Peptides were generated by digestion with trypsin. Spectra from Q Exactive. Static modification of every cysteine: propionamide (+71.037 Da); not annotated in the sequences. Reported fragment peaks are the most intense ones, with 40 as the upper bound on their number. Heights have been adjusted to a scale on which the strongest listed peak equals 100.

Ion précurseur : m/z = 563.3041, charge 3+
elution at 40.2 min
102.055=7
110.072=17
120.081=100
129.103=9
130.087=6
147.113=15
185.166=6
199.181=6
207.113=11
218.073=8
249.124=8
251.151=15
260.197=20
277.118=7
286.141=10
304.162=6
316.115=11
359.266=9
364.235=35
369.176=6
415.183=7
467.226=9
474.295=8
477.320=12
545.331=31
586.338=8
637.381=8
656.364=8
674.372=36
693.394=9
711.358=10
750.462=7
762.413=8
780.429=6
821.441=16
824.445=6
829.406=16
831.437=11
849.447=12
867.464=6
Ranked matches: {"IIHLTDSSFEADVLK": "99%"}
Modified residues: none
Molecular formula: C76H122N18O25
Theoretical neutral mass: 1686.8829 Da
Bond coverage: 11 of 14
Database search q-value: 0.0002
Peaks accounted for: 147.113 = y1 +K | 260.197 = y2 +L | 359.266 = y3 +V | 474.295 = y4 +D | 545.331 = y5 +A | 674.372 = y6 +E | 821.441 = y7 +F | 364.235 = b3 +IIH | 477.320 = b4 +L | 693.394 = b6 +TD | 780.429 = b7 +S | 867.464 = b8 +S | 129.103 = y1-H2O | 130.087 = y1-NH3 | 656.364 = y6-H2O | 762.413 = b7-H2O | 849.447 = b8-H2O | 199.181 = a2 | 249.124 = int FE-CO | 251.151 = int IH | 277.118 = int FE | 286.141 = int ADV | 316.115 = int EAD | 415.183 = int EADV | 467.226 = int HLTD | 102.055 = Imm-E | 110.072 = Imm-H | 120.081 = Imm-F